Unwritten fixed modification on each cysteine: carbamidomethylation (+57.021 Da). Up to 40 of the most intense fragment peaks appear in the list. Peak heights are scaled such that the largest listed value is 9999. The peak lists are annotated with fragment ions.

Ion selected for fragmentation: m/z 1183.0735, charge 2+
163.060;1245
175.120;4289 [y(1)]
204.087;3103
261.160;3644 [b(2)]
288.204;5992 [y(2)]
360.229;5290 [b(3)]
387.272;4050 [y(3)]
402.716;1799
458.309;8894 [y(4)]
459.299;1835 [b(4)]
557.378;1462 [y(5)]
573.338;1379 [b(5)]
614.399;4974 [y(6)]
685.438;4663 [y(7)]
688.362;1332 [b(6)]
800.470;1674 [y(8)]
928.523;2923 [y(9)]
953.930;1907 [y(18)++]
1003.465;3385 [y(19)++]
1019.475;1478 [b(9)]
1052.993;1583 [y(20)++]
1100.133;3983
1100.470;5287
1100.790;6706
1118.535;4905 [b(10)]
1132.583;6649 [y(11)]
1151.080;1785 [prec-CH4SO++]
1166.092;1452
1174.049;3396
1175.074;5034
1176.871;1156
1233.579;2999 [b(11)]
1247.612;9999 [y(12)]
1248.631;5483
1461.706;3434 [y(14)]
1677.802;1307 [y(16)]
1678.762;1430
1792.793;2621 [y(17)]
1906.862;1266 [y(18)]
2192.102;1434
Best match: IFVVNDSEDVDGM[+15.9949]QDAGVAVLR (prob. 99%)
Error: +2.4 ppm
Matched intensity: 70%
Cleavages seen: 18 of 21
Source protein: UDP-glucose:glycoprotein glucosyltransferase 1 (UGGT1, Q9NYU2)
Location: 532-553
Species: Homo sapiens

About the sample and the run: Organism: Homo sapiens. Fragmented using HCD.